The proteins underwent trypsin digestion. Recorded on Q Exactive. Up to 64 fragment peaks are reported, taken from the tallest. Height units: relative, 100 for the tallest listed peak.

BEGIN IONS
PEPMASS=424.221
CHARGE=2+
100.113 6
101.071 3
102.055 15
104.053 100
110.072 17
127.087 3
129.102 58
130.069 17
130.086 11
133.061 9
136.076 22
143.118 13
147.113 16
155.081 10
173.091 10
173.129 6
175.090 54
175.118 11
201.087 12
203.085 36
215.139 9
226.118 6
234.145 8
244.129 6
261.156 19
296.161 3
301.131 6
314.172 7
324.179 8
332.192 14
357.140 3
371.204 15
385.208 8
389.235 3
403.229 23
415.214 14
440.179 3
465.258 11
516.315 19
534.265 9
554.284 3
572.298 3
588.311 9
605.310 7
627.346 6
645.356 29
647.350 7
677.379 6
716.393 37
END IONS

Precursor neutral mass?
A neutral mass of 846.427 Da follows from (m/z − 1.00728) × 2.

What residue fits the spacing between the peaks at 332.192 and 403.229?
The separation is 71.037, consistent with alanine (A) at residue mass 71.037.

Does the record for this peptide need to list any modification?
No.

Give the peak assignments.
y1 = 147.113, y2 = 261.156, y3 = 332.192, y4 = 403.229, y5 = 516.315, y6 = 645.356, y7 = 716.393, b2 = 203.085, y1-18 = 129.102, y1-17 = 130.086, y2-17 = 244.129, y6-18 = 627.346, a2 = 175.090, prec-18^2 = 415.214, internal AE-28 = 173.091, internal AE = 201.087, internal AEL-18 = 296.161, internal AEL = 314.172, internal AELA = 385.208, imm(E) = 102.055, imm(M) = 104.053

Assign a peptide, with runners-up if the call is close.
{"MAELAANK": "99%"}

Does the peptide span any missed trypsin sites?
No.

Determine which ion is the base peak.
m/z 104.053, ion imm(M), the immonium ion of methionine.